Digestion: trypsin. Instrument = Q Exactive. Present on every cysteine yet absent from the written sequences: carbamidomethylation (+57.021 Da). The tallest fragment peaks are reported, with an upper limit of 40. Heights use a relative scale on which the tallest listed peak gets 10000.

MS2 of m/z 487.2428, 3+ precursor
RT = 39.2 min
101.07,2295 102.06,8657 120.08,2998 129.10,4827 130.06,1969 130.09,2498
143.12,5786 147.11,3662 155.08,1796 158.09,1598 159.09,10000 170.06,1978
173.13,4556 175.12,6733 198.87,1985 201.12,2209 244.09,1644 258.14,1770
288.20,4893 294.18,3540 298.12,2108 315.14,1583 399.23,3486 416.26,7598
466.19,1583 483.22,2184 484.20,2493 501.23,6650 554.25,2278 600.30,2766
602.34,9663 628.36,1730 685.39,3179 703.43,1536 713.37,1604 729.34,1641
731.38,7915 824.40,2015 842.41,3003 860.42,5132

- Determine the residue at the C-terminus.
  The residue is arginine (R).

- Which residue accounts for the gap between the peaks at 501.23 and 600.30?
  The residue mass of valine (V) is 99.07, which matches the gap of 99.07.

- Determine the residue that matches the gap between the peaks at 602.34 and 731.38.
  It works out to 129.04, which fits glutamate (E) (residue mass 129.04).

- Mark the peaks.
  y1 (175.12); y2 (288.20); y3 (416.26); y4 (602.34); y5 (731.38); y6 (860.42); b2 (258.14); b4 (501.23); b5 (600.30); b6 (729.34); y1-NH3 (158.09); y3-NH3 (399.23); y5-H2O (713.37); y6-H2O (842.41); b4-H2O (483.22); b4-NH3 (484.20); int. EN (244.09); int. WQ (315.14); Q immonium (101.07); E immonium (102.06); W immonium (159.09)

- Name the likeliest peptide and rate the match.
  KENEVEEWQLR
Est. probability: 99%

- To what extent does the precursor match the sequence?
  Theoretical m/z = 487.2440, thus error = -2.6 ppm.

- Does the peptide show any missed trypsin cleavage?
  1: after K1.